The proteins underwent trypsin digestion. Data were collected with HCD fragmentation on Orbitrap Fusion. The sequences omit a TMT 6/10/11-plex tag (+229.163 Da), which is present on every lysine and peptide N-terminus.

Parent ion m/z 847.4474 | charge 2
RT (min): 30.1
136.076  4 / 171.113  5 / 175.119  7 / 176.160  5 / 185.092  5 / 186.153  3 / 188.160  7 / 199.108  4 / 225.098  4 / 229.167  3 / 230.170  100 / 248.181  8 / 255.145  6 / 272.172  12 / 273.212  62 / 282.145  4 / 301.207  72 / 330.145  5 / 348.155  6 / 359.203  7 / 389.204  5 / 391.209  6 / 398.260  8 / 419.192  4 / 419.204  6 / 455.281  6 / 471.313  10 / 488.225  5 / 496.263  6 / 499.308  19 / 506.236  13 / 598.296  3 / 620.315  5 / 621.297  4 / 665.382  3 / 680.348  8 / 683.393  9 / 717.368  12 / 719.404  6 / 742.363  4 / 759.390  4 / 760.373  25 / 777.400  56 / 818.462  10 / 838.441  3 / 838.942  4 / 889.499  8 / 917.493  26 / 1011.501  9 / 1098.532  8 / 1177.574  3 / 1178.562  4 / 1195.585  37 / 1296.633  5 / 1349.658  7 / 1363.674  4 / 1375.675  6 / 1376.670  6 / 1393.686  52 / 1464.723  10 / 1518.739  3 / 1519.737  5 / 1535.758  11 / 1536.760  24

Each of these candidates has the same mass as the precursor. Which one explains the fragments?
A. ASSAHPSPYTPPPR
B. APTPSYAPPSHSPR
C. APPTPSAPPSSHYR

B, APTPSYAPPSHSPR.

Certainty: 99%
Peak annotations: 136.08 (Y immonium) | 171.11 (int PT-CO) | 175.12 (y(1)+) | 185.09 (int PS) | 199.11 (int PT) | 225.10 (int SH) | 230.17 (intact tag) | 255.15 (y(2)-NH3+) | 272.17 (y(2)+) | 273.21 (a(1)+) | 282.15 (int PPS) | 301.21 (b(1)+) | 330.15 (int PSY-H2O) | 348.16 (int PSY) | 359.20 (y(3)+) | 389.20 (y(7)++) | 398.26 (b(2)+) | 419.19 (int PSYA) | 419.20 (int PPSH) | 471.31 (a(3)+) | 496.26 (y(4)+) | 499.31 (b(3)+) | 506.24 (int PPSHS) | 598.30 (y(11)++) | 665.38 (b(5)-H2O+) | 680.35 (y(6)+) | 683.39 (b(5)+) | 759.39 (y(7)-H2O+) | 760.37 (y(7)-NH3+) | 777.40 (y(7)+) | 838.44 (p-H2O++) | 838.94 (p-H2O++ M+1) | 889.50 (a(7)+) | 917.49 (b(7)+) | 1011.50 (y(9)+) | 1098.53 (y(10)+) | 1177.57 (y(11)-H2O+) | 1178.56 (y(11)-NH3+) | 1195.59 (y(11)+) | 1296.63 (y(12)+) | 1375.68 (y(13)-H2O+) | 1376.67 (y(13)-NH3+) | 1393.69 (y(13)+)